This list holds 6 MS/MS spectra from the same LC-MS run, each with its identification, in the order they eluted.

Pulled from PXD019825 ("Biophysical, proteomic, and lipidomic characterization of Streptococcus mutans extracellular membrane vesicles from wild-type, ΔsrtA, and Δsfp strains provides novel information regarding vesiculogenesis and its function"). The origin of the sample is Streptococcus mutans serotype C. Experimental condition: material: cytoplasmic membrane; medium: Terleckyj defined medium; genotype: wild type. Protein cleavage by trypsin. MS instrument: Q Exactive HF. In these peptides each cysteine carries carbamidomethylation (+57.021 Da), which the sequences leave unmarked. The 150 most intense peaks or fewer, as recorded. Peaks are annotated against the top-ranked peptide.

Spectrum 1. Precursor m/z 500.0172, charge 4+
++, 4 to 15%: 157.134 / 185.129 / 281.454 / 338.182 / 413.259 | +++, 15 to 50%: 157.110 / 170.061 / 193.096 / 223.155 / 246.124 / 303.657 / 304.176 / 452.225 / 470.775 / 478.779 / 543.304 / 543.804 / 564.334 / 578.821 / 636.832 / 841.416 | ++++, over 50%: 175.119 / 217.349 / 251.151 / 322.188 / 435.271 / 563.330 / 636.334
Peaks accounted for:
mz,ion
157.110,y1-H2O
157.134,internal-LA-CO
175.119,y1
185.129,internal-LA
223.155,a2
251.151,b2
304.176,b3-H2O
322.188,b3
413.259,y7²⁺
435.271,b4
478.779,y8²⁺
543.304,y9²⁺
543.804,y9²⁺ iso1
563.330,b6
564.334,b6 iso1
578.821,y10²⁺
636.334,y11²⁺
636.832,y11²⁺ iso1
841.416,b8
Best candidate: HLALAGYDAEMGARPLRR [0.99]
Mods: none

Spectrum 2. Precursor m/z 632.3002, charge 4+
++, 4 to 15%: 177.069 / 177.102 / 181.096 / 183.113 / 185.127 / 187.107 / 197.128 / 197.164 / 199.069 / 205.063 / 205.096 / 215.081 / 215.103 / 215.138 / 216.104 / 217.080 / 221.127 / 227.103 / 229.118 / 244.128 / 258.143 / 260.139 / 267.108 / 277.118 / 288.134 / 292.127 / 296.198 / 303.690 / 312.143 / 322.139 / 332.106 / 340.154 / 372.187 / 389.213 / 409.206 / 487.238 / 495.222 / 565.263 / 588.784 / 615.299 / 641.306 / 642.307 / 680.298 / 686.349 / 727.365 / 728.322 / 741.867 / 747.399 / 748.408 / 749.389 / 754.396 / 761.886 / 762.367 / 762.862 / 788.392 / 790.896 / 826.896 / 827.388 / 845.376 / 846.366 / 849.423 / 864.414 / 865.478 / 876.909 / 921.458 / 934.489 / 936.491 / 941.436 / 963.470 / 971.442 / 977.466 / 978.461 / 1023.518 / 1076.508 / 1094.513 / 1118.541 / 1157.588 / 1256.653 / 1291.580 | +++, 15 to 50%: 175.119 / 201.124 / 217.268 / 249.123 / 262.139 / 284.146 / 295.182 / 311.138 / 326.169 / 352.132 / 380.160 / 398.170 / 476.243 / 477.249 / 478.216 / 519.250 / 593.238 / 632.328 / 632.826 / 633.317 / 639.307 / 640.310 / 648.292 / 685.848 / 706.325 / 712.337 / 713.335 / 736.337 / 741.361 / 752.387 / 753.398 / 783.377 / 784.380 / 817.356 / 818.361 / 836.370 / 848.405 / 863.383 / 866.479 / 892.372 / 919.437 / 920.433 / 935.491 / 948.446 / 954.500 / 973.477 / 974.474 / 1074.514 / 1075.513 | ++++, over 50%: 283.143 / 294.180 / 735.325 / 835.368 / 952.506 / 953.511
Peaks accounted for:
mz,ion
177.069,a2
205.063,b2
288.134,b3-CH4SO
294.180,y2
295.182,y2 iso1
326.169,y5²⁺
352.132,b3
409.206,y3
487.238,y8²⁺
761.886,y13²⁺
788.392,y6
973.477,y8
974.474,y8 iso1
1023.518,y18²⁺
1157.588,y10
1256.653,y11
Best candidate: M[Oxidation]GFEVEASHHEVAIGQHEIDFK [0.90]
Mods: oxidation on M1
Likely also present: FYSLLYSNQK, charge 2, m/z 631.82; its peaks: b2 311.138, y3 389.213, b3 398.170, y4 476.243, y5 639.307, y6 752.387, y7 865.478, y8 952.506

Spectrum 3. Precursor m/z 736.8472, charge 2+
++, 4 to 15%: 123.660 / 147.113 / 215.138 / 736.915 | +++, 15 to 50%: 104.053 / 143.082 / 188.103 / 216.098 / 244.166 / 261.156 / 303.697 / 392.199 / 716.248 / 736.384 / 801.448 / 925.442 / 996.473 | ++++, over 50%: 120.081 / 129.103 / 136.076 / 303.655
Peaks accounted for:
mz,ion
104.053,imm(M)
120.081,imm(F)
129.103,y1-H2O
147.113,y1
188.103,a2
216.098,b2
261.156,y2
392.199,y3
925.442,y8
996.473,y9
Best candidate: NTFNADSFALMNK [0.99]
Mods: none

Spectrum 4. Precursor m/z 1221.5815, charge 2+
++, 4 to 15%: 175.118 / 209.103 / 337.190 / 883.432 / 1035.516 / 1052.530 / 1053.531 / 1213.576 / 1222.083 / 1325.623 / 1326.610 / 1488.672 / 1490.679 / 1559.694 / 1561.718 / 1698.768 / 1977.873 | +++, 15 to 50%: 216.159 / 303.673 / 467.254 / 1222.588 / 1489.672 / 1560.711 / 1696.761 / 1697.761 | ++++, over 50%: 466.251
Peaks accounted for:
mz,ion
175.118,y1
209.103,internal-HA
466.251,y4
467.254,y4 iso1
883.432,b8
1052.530,y9
1053.531,y9 iso1
1325.623,y12
Best candidate: EGLMTTIHAYTGDQMVLDGPHR [0.90]
Mods: none

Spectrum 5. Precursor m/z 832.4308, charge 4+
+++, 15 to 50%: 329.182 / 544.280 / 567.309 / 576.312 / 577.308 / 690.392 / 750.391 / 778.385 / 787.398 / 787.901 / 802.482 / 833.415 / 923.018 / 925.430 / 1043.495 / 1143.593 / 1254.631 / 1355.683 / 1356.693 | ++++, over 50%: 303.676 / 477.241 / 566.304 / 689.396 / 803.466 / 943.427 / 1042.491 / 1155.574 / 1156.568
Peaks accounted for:
mz,ion
329.182,internal-GISA
544.280,b10²⁺
566.304,y5
567.309,y5 iso1
778.385,b16-H2O²⁺
787.398,b16²⁺
787.901,b16²⁺ iso1
925.430,y8-H2O
943.427,y8
1042.491,y9
1043.495,y9 iso1
1155.574,y10
1156.568,y10 iso1
1254.631,y11
1355.683,y12
1356.693,y12 iso1
Best candidate: EIHDTLGHALTGISAGIDAVTVLVDFDPNHAK [0.90]
Mods: none

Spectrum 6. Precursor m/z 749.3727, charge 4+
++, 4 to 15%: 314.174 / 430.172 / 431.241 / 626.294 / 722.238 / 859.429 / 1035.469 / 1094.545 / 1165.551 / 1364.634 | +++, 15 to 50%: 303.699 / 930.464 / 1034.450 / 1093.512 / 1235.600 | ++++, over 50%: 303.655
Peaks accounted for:
mz,ion
430.172,b3
431.241,y3
626.294,b5-H2O
859.429,y7
930.464,y8
1034.450,b8
1093.512,y9
1235.600,y11
1364.634,y12
Best candidate: EHYLTFQDWLLAIEAAYAADELHFK [0.90]
Mods: none